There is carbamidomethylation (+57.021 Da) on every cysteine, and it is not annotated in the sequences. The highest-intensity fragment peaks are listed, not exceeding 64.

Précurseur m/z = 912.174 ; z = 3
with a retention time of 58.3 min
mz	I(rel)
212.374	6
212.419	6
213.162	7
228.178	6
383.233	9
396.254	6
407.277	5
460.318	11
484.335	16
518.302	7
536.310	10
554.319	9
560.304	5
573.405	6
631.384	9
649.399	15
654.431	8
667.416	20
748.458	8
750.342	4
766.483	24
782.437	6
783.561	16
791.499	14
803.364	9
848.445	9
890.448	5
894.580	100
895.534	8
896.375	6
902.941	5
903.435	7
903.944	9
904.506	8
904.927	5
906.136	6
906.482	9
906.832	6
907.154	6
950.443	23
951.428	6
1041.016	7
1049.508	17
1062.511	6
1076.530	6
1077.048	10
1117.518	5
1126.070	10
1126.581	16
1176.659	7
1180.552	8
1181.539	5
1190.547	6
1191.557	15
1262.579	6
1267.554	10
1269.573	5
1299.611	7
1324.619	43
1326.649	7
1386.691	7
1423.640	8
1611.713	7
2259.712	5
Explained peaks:
  654.431 y6
  791.499 y7 +H
  396.254 y7^2
  1176.659 y11
  782.437 b8
  1386.691 b14
  1041.016 b21^2
  1076.530 b22^2 +A
  1126.070 b23^2 +V
  906.136 p-H2O^3
  906.482 p-NH3^3
  1126.581 b23^2 iso1
Possible peptides: {"IASGSRPLPSYAADTAGSQLHAVPVLR": 0.60}

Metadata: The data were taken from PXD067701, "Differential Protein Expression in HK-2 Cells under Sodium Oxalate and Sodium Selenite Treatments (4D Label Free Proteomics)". Sample organism: Homo sapiens. Sample conditions: strain: HK-2; material: cells. Digestion protease: trypsin. Spectra were recorded on Q Exactive using HCD fragmentation.